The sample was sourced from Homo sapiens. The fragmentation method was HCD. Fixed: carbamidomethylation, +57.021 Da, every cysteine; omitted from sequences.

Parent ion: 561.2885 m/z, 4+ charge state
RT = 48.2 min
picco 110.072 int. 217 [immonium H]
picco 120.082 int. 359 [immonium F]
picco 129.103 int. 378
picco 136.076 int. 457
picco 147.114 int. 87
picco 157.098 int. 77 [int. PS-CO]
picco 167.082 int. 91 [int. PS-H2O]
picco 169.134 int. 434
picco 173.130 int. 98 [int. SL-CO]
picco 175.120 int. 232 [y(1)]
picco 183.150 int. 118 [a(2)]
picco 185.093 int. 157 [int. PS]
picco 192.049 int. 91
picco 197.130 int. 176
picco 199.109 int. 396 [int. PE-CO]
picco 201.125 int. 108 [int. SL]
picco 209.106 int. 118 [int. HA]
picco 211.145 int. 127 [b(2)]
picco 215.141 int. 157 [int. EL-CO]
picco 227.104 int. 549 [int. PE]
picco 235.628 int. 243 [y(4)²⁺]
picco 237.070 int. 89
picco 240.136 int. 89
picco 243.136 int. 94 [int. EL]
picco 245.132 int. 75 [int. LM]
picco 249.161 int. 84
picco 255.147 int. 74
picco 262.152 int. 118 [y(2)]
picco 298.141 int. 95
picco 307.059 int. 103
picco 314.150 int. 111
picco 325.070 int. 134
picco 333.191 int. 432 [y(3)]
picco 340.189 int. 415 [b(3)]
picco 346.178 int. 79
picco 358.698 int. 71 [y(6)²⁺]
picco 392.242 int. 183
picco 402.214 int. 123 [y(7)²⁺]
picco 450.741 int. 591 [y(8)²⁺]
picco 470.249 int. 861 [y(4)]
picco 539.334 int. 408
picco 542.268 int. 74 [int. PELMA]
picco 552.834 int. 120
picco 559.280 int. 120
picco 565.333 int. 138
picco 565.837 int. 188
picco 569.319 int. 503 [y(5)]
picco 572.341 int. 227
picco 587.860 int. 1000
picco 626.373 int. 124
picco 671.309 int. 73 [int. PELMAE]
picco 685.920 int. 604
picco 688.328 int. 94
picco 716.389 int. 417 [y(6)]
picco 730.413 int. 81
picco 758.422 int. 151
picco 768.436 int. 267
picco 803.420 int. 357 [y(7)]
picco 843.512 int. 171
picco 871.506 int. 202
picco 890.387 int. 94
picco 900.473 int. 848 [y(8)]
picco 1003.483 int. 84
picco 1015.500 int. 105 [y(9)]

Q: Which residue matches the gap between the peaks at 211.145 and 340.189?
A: Gap of 129.044 observed, consistent with residue mass 129.043 for glutamate (E).

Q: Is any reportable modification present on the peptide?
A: No, nothing to report.

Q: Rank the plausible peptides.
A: LPELMAEKDSLDPSFVHASR
Reliability: confident, 99%
Other candidates: none found

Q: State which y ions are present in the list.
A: y1, y2, y3, y4, y5, y6, y7, y8 and y9.

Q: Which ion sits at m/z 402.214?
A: m/z 402.214, ion y(7)²⁺, the last 7 residues (SFVHASR), charge 2+.

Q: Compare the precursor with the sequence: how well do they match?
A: Calc. m/z 561.2848, error +6.6 ppm.